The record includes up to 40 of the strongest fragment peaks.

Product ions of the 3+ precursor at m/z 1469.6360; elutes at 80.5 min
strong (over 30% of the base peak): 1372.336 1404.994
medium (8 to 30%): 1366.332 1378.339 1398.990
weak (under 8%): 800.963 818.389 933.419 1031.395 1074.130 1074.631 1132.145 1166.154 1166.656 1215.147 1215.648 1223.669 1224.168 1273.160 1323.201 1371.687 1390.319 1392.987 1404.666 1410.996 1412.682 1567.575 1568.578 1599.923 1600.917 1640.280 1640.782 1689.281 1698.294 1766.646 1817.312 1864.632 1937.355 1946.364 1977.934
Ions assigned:
- 818.389: b5-H3PO4
- 933.419: b6-H3PO4
- 1031.395: b6
- 1074.130: y10(2+)
- 1074.631: y10(2+) M+1
- 1166.154: y12-H3PO4(2+)
- 1166.656: y12-H3PO4(2+) M+1
- 1215.147: y12(2+)
- 1215.648: y12(2+) M+1
- 1223.669: y13-H3PO4(2+)
- 1224.168: y13-H3PO4(2+) M+1
- 1371.687: y15-H3PO4(2+)
- 1567.575: b10
- 1568.578: b10 M+1
- 1599.923: y8
- 1600.917: y8 M+1
First choice: [TMTpro]-DEEGT[Phospho]DYEEDT[Phospho]DDS[Phospho]DK[TMTpro]DEETK[TMTpro]VEEK[TMTpro] (favoured)
Observed mass: 4405.886 Da

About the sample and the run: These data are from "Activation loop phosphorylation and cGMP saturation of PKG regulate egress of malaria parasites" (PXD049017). Source organism: Plasmodium falciparum 3D7. The sample: strain: 3D7; material: schizonts; treatment: compound 2 for 2 h then washout for 15 min; extract: phosphopeptides (SMOAC TiO2 and Fe-NTA), high pH reversed-phase fraction; tmt mix: PKG-GFP control, pkg T695A and pkg T695E lines (rapamycin treated), 3 biological x 2 technical replicates; fraction: 4. The peptides result from digestion with trypsin. Tandem mass spectra were obtained on Orbitrap Eclipse by means of CID fragmentation.